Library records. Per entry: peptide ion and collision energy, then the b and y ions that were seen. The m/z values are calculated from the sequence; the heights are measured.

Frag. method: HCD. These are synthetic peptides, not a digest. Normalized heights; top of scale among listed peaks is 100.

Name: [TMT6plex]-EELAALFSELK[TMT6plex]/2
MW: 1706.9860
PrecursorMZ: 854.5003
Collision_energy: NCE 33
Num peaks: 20
359.213 51 b1
376.276 85 y1
488.255 90 b2
489.360 64 y2
601.339 71 b3
618.402 26 y3
672.377 90 b4
705.434 60 y4
743.414 100 b5
852.503 80 y5
856.498 86 b6
965.587 44 y6
1003.566 31 b7
1036.624 44 y7
1090.598 11 b8
1107.661 37 y8
1219.641 24 b9
1220.745 23 y9
1332.725 14 b10
1349.788 17 y10

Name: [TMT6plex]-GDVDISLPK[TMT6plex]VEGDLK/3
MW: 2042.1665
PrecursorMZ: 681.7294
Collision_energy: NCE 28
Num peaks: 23
147.113 26 y1
260.197 100 y2
375.224 3 y3
402.219 9 b2
432.245 19 y4
501.287 3 b3
557.837 36 y8++
561.288 7 y5
614.379 10 y9++
616.314 43 b4
657.895 7 y10++
692.416 17 b9++
714.437 38 y11++
729.398 5 b5
741.950 14 b10++
806.472 21 b11++
816.430 10 b6
821.485 5 y13++
834.982 3 b12++
892.496 88 b13++
929.514 7 b7
949.038 16 b14++
1114.667 9 y8

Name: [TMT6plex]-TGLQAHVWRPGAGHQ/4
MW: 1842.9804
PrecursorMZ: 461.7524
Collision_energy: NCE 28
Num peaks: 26
147.076 80 y1
283.638 8 y6++
382.197 48 y10+++
388.239 40 b2
405.876 12 y11+++
419.243 52 b6++
426.914 16 b9+++
454.728 48 y8++
468.777 20 b7++
486.257 8 y13+++
501.323 68 b3
504.262 68 y9++
505.264 12 y14+++
520.958 44 b13+++
566.268 24 y6
566.644 100 b14+++
572.792 40 y10++
608.310 28 y11++
629.382 56 b4
639.867 4 b9++
700.419 60 b5
722.369 8 y7
752.423 8 b12++
780.933 96 b13++
908.449 20 y8
1007.517 8 y9

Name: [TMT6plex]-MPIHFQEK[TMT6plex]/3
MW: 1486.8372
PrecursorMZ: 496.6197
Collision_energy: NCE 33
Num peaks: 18
317.192 3 y3++
354.707 76 b4++
361.211 21 b1
376.276 22 y1
390.726 6 y4++
428.241 13 b5++
458.263 9 b2
459.256 19 y5++
492.270 13 b6++
505.318 45 y2
556.792 5 b7++
564.324 9 y7++
571.348 100 b3
633.377 49 y3
708.406 20 b4
780.445 39 y4
855.475 2 b5
917.504 2 y5

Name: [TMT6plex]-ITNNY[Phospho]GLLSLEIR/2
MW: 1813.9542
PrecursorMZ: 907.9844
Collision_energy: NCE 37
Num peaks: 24
175.119 72 y1
288.203 100 y2
343.254 81 b1
417.246 17 y3
444.302 26 b2
530.330 16 y4
558.345 18 b3
617.362 22 y5
672.388 18 b4
730.446 12 y6
843.530 4 y7
900.551 19 y8
915.417 10 b5
972.439 20 b6
1085.523 25 b7
1143.581 6 y9
1198.607 11 b8
1257.624 12 y10
1285.639 4 b9
1371.667 11 y11
1398.723 2 b10
1472.714 26 y12
1527.766 7 b11
1640.850 9 b12

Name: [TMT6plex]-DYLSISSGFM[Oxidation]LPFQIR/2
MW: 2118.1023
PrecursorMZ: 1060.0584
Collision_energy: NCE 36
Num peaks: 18
175.119 40 y1
288.203 6 y2
345.197 100 b1
416.262 6 y3
508.260 83 b2
563.330 6 y4
621.345 77 b3
660.383 49 y5
708.377 87 b4
773.467 15 y6
821.461 45 b5
908.493 28 b6
920.502 4 y7
995.525 11 b7
1052.546 34 b8
1199.615 26 b9
1298.656 15 y11
1346.650 6 b10

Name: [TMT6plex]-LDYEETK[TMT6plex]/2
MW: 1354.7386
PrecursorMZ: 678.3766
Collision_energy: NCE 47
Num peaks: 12
343.254 27 b1
376.276 28 y1
458.281 100 b2
477.323 21 y2
606.366 9 y3
621.345 12 b3
735.409 3 y4
750.387 15 b4
879.430 6 b5
898.472 5 y5
980.477 1 b6
1013.499 2 y6

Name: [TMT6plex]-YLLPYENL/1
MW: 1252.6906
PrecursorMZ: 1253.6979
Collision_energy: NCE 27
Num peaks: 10
393.234 10 b1
506.318 32 b2
619.402 100 b3
635.304 18 y5
716.454 2 b4
748.388 5 y6
861.472 1 y7
879.518 6 b5
1008.560 12 b6
1122.603 6 b7

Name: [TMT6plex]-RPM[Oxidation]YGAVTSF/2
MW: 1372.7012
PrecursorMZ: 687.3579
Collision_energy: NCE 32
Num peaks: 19
166.086 74 y1
253.118 100 y2
354.166 23 y3
386.271 36 b1
425.726 6 b5++
453.234 5 y4
461.244 44 b6++
510.779 73 b7++
561.302 85 b8++
604.818 47 b9++
630.359 2 b3
744.356 1 y7
793.423 1 b4
850.444 3 b5
921.481 18 b6
988.444 3 y9
1020.550 25 b7
1121.598 15 b8
1208.630 3 b9

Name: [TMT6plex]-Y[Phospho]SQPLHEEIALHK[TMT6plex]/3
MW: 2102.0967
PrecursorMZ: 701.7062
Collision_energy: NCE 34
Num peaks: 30
257.171 10 y2++
313.713 4 y3++
349.232 6 y4++
376.276 43 y1
405.774 6 y5++
470.295 5 y6++
473.200 3 b1
513.335 75 y2
518.247 38 b6++
534.816 8 y7++
560.232 3 b2
582.768 42 b7++
603.346 19 y8++
626.419 34 y3
647.289 100 b8++
688.290 29 b3
697.456 44 y4
703.831 47 b9++
708.414 7 y10++
739.350 56 b10++
785.343 2 b4
795.892 12 b11++
810.540 13 y5
815.959 1 y12++
864.421 3 b12++
898.427 24 b5
939.582 9 y6
1035.486 2 b6
1068.625 7 y7
1205.684 2 y8